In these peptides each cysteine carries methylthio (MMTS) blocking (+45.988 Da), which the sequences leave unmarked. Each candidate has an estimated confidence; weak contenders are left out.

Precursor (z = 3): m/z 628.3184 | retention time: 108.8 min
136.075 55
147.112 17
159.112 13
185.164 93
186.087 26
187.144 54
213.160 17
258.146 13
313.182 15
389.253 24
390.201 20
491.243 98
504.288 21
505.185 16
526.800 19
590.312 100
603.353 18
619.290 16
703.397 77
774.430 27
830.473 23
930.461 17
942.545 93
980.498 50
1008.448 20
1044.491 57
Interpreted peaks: 147.112: y(1) +K, 390.201: y(3) +NE, 491.243: y(4) +T, 590.312: y(5) +V, 703.397: y(6) +L, 774.430: y(7) +A, 389.253: b(3) +KLF, 258.146: y(2)-H2O, 185.164: int LV-CO, 213.160: int LV, 136.075: imm. Y
Interpretation: KLFPDYEDTALVTNEK [99%]
Modifications: none
Formula: C85H131N19O29
Calculated mass: 1881.9360 Da
Share of listed intensity explained: 54%
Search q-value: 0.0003
Species: Saccharomyces cerevisiae
Measured neutral mass: 1881.933 Da

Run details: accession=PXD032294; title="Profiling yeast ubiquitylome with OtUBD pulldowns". The sample originates from Saccharomyces cerevisiae. Recorded for this sample: material: whole cell lysate, affinity pulldown eluate; medium: YPD; time: mid-exponential phase. The digesting enzyme was trypsin. MS instrument: Q Exactive.